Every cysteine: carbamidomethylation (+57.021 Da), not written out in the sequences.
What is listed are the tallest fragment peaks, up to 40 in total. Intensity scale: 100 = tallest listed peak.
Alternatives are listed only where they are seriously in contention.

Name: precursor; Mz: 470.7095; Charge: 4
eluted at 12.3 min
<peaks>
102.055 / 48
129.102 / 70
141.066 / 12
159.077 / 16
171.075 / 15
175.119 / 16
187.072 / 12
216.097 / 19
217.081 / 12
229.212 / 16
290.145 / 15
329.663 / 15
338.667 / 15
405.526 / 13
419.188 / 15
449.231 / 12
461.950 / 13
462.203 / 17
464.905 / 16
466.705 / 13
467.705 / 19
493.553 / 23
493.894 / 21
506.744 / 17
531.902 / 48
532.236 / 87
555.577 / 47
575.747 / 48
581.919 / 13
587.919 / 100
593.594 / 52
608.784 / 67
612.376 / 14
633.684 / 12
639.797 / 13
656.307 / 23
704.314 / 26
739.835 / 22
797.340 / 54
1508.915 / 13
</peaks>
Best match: TNAN[Deamidated]AEKTDEEEKEDR (0.65); TN[Deamidated]ANAEKTDEEEKEDR (0.35)
Precursor neutral mass: 1878.809 Da
Explained peaks, assuming the first:
532.236: y13 3+ isotope
797.340: y13 2+
593.594: y15 3+
575.747: y9 2+
531.902: y13 3+
102.055: immonium E
555.577: y14 3+
704.314: y11 2+
493.553: y12 3+
739.835: y12 2+
216.097: b2
467.705: y7 2+
159.077: int. AN[Deamidated]-CO
175.119: y1
329.663: y5-H2O 2+
419.188: y3
290.145: y2
338.667: y5 2+
639.797: y10 2+
187.072: int. AN[Deamidated]
217.081: int. TD

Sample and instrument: Sample: Homo sapiens. Digestion was done with trypsin. Fragmentation | HCD.